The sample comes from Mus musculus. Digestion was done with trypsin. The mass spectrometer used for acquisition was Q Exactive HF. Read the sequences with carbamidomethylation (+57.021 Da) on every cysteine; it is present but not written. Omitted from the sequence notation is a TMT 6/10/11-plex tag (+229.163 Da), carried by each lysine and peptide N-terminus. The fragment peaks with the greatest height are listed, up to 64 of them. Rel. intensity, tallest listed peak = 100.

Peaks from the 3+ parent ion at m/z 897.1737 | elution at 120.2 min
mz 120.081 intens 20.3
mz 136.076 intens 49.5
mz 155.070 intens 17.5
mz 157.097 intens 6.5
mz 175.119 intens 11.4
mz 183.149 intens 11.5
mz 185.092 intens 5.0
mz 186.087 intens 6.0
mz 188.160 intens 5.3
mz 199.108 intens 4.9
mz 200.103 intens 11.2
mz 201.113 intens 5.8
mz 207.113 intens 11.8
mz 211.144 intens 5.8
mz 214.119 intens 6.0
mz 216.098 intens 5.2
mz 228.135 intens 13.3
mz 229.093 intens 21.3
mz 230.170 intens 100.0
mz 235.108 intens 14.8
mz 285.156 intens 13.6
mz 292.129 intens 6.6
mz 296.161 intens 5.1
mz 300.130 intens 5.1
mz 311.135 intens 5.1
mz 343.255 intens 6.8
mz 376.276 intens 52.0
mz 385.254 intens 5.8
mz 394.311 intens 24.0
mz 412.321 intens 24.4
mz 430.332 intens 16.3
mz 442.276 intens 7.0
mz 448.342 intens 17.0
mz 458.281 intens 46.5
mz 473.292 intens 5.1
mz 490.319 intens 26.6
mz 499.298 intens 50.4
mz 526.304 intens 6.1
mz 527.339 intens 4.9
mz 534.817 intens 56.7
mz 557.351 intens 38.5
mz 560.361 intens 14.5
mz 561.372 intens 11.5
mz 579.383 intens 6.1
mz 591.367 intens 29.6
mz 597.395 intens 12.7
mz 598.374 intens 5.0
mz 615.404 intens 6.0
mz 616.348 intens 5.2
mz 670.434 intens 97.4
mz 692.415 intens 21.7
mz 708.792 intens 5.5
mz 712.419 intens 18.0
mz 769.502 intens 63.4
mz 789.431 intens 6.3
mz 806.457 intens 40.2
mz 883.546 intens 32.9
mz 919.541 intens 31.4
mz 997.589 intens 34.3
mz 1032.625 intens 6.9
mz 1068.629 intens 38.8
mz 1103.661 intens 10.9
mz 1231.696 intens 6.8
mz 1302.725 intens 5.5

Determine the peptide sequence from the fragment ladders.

Precursor (3+) at m/z 897.1737: neutral mass 2688.499 Da.

In the y series, reading runs from the C-terminus and begins at water plus a proton (19.018):
y1 376.276: +357.258 = K(+229.16)
y2 490.319: +114.043 = N
y3 591.367: +101.048 = T
y4 692.415: +101.048 = T
y5 806.457: +114.042 = N
y6 919.541: +113.084 = L/I
y7 1032.625: +113.084 = L/I
y8 1103.661: +71.036 = A
From the last y ion to the intact peptide (MH+): 1585.85 = unidentified residues

The b series is read from the N-terminus and starts from a proton (1.007):
b1 343.255: +342.248 = L/I with the terminal +229.16
b2 458.281: +115.026 = D
b3 557.351: +99.070 = V
b4 670.434: +113.083 = L/I
b5 769.502: +99.068 = V
b6 883.546: +114.044 = N
b7 997.589: +114.043 = N
b8 1068.629: +71.040 = A
b9 1231.696: +163.067 = Y
b10 1302.725: +71.029 = A

The complement of y 1103.661 lies 284.13 from b 1302.725: a gap consistent with F + H

Combined: LDVLVNNAYA{284.13}ALLNTTNK. These steps give only the mass of each gap. L stands for leucine or isoleucine, which have the same mass.

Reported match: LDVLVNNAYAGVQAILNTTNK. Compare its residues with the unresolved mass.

The gap of 284.13 is GVQ, calculated 284.148.
Total: 2688.522 Da calculated, 2688.499 Da from the precursor.

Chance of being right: 90%
Explained peaks: 376.276 -> y1 | 490.319 -> y2 | 591.367 -> y3 | 692.415 -> y4 | 806.457 -> y5 | 919.541 -> y6 | 1032.625 -> y7 | 1103.661 -> y8 | 343.255 -> b1 | 458.281 -> b2 | 557.351 -> b3 | 670.434 -> b4 | 769.502 -> b5 | 883.546 -> b6 | 997.589 -> b7 | 1068.629 -> b8 | 1231.696 -> b9 | 1302.725 -> b10 | 473.292 -> y2-NH3 | 789.431 -> y5-NH3 | 157.097 -> internal GV | 186.087 -> internal NA | 200.103 -> internal QA | 207.113 -> internal AY-CO | 214.119 -> internal VN | 216.098 -> internal NT | 228.135 -> internal VQ | 229.093 -> internal NN | 235.108 -> internal AY | 285.156 -> internal GVQ | 292.129 -> internal YAG | 300.130 -> internal NNA | 136.076 -> immonium Y | 230.170 -> tag ion